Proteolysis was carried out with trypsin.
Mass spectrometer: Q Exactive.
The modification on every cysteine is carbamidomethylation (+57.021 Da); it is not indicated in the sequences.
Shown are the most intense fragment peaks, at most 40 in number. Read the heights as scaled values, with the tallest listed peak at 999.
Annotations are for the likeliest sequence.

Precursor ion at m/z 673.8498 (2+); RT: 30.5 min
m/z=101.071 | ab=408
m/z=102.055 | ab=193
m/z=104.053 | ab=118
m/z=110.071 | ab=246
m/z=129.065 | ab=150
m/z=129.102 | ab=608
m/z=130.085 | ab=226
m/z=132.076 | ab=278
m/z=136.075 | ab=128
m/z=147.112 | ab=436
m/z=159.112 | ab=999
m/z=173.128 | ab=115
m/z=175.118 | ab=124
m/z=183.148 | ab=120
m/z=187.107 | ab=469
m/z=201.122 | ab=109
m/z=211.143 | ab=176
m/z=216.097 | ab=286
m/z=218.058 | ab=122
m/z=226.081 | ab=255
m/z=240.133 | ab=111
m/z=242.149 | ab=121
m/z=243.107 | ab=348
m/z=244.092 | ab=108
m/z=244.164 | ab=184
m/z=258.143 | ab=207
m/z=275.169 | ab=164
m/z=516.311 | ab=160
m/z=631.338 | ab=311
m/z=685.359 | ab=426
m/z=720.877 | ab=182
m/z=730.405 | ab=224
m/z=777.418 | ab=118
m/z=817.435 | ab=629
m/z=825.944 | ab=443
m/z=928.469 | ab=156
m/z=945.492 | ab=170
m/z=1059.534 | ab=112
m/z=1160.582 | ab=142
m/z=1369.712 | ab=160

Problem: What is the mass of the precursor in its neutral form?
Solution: 1345.685 Da = 2 × (m/z − 1.00728).

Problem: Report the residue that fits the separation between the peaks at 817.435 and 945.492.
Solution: Spacing 128.057 -> glutamine (Q), residue mass 128.059.

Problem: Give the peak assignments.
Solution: 101.071: imm(Q); 129.102: y1-H2O+; 130.085: y1-NH3+; 147.112: y1+; 159.112: a2+; 173.128: internal VT-CO; 187.107: b2+; 201.122: internal VT; 216.097: internal TN; 242.149: internal QL; 243.107: internal NQ; 244.092: internal DQ; 258.143: y2-NH3+; 275.169: y2+; 516.311: y4+; 631.338: y5+; 730.405: y6+; 817.435: y7+; 928.469: y8-NH3+; 945.492: y8+; 1059.534: y9+; 1160.582: y10+

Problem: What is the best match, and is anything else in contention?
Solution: {"SVTNQSVDQLQK": "firm, 99%"}

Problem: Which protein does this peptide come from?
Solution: 55 kDa erythrocyte membrane protein (MPP1, A0A671TV90), residues 126 to 137.

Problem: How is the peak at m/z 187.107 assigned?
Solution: That's b2+ at m/z 187.107, in other words the first 2 residues (SV), charge 1+.

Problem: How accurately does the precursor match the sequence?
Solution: The m/z should be 673.8492 in theory, so the error is +1.0 ppm.